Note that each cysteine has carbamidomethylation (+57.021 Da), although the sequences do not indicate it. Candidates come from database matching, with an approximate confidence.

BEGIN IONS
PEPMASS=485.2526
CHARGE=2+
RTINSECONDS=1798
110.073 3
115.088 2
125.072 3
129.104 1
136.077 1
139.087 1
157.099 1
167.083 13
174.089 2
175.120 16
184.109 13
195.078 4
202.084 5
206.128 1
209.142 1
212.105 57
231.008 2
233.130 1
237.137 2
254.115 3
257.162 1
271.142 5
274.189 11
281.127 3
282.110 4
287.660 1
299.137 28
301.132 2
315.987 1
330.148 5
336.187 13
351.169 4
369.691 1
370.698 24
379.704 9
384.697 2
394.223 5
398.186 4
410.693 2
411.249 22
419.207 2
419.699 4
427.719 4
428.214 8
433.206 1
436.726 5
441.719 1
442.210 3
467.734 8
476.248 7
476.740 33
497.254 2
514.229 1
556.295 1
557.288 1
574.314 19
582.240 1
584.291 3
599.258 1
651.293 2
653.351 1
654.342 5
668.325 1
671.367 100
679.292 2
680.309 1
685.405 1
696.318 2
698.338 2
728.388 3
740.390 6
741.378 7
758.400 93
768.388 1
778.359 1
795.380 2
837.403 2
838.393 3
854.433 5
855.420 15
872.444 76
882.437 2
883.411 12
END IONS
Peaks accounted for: y1 +R (175.120), y2 +V (274.189), y3 +H (411.249), y4 +Y (574.314), y4++ (287.660), y5 +P (671.367), y5++ (336.187), y6 +S (758.400), y6++ (379.704), y7 +N (872.444), y7++ (436.726), b2 +PN (212.105), b3 +S (299.137), b6 +PYH (696.318), b7 +V (795.380), y2-NH3 (257.162), y3-NH3 (394.223), y4-NH3 (557.288), y5-NH3 (654.342), y6-H2O (740.390), y6-NH3 (741.378), y6-H2O++ (370.698), y7-H2O (854.433), y7-NH3 (855.420), y7-H2O++ (427.719), y7-NH3++ (428.214), b2-NH3 (195.078), b3-H2O (281.127), b3-NH3 (282.110), b6-NH3 (679.292), b7-NH3 (778.359), a2 (184.109), a3 (271.142), p-H2O++ (476.248), p-NH3++ (476.740), internal NS-CO (174.089), internal NS (202.084), internal HV-CO (209.142), internal HV (237.137), internal YH (301.132), internal PYH (398.186), internal PYHV (497.254), imm(H) (110.073), imm(Y) (136.077)
Proposed sequence: PNSPYHVR - high
Modified residues: none
Chemical formula: C43H64N14O12
Monoisotopic mass: 968.4828 Da
Mass error: +8.1 ppm
Bond coverage: 7 of 7
Protein match: PC-esterase domain-containing protein 1A (PCED1A, Q9H1Q7)
Species: Homo sapiens
Order not shown by the fragments: none

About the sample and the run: Organism of origin: Homo sapiens. Fragmentation used: HCD.